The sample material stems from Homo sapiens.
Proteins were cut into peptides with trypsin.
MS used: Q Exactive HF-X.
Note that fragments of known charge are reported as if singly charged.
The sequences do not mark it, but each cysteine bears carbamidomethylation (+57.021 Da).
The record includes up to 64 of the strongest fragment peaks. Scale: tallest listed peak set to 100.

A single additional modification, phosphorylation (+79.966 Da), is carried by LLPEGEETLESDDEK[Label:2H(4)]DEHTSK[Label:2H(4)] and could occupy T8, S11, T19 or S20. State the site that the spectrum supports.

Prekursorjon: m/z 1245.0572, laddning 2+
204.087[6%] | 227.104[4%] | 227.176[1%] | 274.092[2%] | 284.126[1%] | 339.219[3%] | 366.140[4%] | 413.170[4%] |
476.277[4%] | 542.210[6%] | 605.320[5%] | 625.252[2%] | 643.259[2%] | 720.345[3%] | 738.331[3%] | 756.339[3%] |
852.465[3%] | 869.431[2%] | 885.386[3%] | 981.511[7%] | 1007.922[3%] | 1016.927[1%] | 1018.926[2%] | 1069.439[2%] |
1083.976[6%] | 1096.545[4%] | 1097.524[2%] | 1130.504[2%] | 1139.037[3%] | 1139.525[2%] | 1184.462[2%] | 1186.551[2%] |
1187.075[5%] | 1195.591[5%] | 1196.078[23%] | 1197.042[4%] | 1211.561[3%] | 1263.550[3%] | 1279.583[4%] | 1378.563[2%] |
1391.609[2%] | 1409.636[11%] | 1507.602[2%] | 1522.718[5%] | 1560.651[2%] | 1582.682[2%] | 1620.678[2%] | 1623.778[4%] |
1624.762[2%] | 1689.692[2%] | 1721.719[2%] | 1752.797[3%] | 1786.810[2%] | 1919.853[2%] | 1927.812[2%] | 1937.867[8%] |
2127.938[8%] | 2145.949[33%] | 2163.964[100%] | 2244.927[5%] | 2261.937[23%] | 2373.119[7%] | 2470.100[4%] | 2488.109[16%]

Looking at y11 at 1378.563, y12 at 1507.602 and y13 at 1620.678, the match is with S11, not with T8. Placement on S11 fits y5 at 605.320, y8 at 981.511 and y9 at 1096.545; placement on T19 does not. When tested against y5 at 605.320, y8 at 981.511 and y9 at 1096.545, the placement at S11 holds and the placement at S20 does not. Assigned site S11: LLPEGEETLES[Phospho]DDEK[Label:2H(4)]DEHTSK[Label:2H(4)].

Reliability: very strong
Fragment assignments:
227.176  b2
284.126  int. PEG
339.219  y3
413.170  int. PEGE
476.277  y4
542.210  int. PEGEE
605.320  y5
643.259  int. PEGEET
720.345  y6
852.465  y7
869.431  b8
885.386  b15^2
981.511  y8
1018.926  y17^2
1096.545  y9
1139.525  y20-H3PO4^2
1196.078  precursor-H3PO4^2
1211.561  y10
1378.563  y11
1409.636  y12-H3PO4
1507.602  y12
1522.718  y13-H3PO4
1620.678  y13
1623.778  y14-H3PO4
1721.719  y14
1752.797  y15-H3PO4
1786.810  b16-H3PO4
2244.927  y19-H2O